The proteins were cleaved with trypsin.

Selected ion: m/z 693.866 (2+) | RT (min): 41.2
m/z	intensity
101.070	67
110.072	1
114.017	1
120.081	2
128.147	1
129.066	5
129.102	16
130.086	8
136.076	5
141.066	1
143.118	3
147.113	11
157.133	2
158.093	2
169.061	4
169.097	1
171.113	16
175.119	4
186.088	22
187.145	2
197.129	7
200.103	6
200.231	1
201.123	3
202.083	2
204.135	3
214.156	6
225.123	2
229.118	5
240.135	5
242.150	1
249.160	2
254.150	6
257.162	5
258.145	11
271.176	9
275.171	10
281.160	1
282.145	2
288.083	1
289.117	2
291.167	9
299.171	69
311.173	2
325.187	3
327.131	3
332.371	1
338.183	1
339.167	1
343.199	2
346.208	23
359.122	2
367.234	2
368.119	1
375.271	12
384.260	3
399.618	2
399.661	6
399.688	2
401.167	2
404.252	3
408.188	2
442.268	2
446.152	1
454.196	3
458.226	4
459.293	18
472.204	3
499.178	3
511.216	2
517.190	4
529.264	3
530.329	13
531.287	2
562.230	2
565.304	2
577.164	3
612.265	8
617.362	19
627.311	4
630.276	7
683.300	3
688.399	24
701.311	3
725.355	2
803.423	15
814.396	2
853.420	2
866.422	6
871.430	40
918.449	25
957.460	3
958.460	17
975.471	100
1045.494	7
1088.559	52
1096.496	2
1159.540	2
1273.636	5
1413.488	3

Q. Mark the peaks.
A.
975.471	y10
299.171	b3
101.070	immonium Q
1088.559	y11
918.449	y9
688.399	y7
346.208	y3
186.088	int GQ
617.362	y6
459.293	y4
171.113	b2
129.102	y1-H2O
803.423	y8
530.329	y5
258.145	y2-NH3
147.113	y1
275.171	y2
271.176	a3
130.086	y1-NH3
214.156	int QL-CO
200.103	int AQ
257.162	y2-H2O
1273.636	y13
957.460	y10-H2O
143.118	a2
282.145	b3-NH3
158.093	int GQ-CO
359.122	int GDDA
401.167	int LGDD
343.199	int ASAL
442.268	y4-NH3
288.083	int GDD
242.150	int QL
281.160	b3-H2O

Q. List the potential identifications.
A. IGQLGDDASALAQK
How sure: 99%
Likely co-fragmented peptide: IDNSSPFTTSYR/2 at m/z 694.33, with y1 175.119, b2 229.118, y2 338.183, y5 627.311, y7 871.430, y8 958.460, y9 1045.494, y10 1159.540